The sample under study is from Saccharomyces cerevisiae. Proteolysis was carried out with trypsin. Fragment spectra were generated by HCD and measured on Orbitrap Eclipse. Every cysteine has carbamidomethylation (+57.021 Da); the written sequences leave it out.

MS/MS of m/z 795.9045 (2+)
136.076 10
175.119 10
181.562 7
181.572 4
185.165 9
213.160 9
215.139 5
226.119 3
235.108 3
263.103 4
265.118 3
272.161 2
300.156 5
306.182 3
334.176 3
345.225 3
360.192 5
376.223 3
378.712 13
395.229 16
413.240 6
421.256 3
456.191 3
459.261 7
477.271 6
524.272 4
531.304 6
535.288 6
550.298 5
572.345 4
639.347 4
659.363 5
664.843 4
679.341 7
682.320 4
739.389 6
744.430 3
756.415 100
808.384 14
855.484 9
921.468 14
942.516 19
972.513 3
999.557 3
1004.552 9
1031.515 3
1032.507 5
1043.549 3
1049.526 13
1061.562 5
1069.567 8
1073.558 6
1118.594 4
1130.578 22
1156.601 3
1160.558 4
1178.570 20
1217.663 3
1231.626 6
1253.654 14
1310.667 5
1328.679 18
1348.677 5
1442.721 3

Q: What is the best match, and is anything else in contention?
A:
1) ELK[+42.0106]EQLEEEFVR [99%]

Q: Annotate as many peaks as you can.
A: y1 (175.119); y3 (421.256); y4 (550.298); y5 (679.341); y6 (808.384); y7 (921.468); y8 (1049.526); y9 (1178.570); y10 (1348.677); b3 (413.240); y8-H2O (1031.515); y8-NH3 (1032.507); y9-H2O (1160.558); b3-H2O (395.229); b4-H2O (524.272); a2 (215.139)

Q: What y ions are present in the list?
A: y1, y3, y4, y5, y6, y7, y8, y9 and y10.

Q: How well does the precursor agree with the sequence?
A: The calculated value is m/z 795.9041, and the resulting error is +0.5 ppm.